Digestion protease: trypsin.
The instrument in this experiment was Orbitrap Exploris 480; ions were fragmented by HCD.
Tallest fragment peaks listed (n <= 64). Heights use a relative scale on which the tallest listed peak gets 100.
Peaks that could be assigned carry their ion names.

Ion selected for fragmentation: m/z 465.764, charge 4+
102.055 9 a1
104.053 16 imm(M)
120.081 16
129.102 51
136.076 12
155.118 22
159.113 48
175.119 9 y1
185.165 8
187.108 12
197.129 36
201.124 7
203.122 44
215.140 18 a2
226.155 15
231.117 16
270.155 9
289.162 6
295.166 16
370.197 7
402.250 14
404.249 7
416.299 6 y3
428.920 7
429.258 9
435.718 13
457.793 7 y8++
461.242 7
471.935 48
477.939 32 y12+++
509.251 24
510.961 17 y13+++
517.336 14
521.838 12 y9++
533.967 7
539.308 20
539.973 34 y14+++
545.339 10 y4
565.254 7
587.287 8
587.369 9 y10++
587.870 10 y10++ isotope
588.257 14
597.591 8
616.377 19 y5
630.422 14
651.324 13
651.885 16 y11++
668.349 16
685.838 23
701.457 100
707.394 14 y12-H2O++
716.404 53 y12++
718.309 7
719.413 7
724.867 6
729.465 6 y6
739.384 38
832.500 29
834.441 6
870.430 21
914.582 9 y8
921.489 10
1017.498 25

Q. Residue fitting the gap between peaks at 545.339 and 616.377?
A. The difference is 71.038, which corresponds to alanine (A), residue mass 71.037.

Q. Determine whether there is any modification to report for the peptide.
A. No, nothing to report.

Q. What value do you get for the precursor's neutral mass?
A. 1859.027 Da, found by subtracting 1.00728 from the m/z and multiplying the difference by 4.

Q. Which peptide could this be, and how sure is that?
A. ELSVEEMKGKIAELKR, probability 0.99
Another precursor seems to contribute: VMAIITGVK (2+, m/z 466.29): b2 231.12, y4 404.25, y5 517.34, y6 630.42, y7 701.46, y8 832.50